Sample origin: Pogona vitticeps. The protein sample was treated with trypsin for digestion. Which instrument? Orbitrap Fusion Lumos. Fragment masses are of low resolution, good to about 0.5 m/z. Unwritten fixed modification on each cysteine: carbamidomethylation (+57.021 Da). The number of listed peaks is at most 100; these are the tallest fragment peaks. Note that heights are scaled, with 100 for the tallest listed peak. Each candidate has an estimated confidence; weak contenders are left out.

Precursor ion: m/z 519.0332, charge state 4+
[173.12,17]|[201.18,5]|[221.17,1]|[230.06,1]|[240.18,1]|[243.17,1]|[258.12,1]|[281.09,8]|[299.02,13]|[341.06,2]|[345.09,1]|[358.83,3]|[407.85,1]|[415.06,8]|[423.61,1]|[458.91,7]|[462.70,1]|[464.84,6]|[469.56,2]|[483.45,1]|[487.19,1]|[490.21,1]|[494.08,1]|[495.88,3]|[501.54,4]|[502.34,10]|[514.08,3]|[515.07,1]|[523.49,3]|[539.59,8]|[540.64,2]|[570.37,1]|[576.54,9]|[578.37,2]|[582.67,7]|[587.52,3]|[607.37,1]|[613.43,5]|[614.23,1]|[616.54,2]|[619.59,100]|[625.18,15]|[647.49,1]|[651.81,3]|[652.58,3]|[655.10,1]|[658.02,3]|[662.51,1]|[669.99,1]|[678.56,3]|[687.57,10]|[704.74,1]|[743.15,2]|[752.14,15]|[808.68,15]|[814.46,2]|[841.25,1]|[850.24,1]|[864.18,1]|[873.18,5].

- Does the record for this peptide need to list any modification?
  The answer is no.

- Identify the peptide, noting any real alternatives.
  #1 TVQELEAEKQAAISPFRR (0.99)

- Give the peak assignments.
  173.12: a2, 752.14: y13 2+, 808.68: y14 2+, 625.18: y16 3+, 687.57: y12 2+, 576.54: y15-H2O 3+, 539.59: y14 3+, 873.18: y15 2+, 201.18: b2, 523.49: y9 2+, 587.52: y10 2+, 678.56: y12-H2O 2+, 651.81: y11 2+

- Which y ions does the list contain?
  y9, y10, y11, y12, y13, y14, y15 and y16.

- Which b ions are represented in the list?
  b2.

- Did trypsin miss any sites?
  2 altogether: after K9 and R17.

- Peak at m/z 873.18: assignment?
  m/z: 873.18 | Ion: y15 2+ | Description: the last 15 residues (ELEAEKQAAISPFRR), charge 2+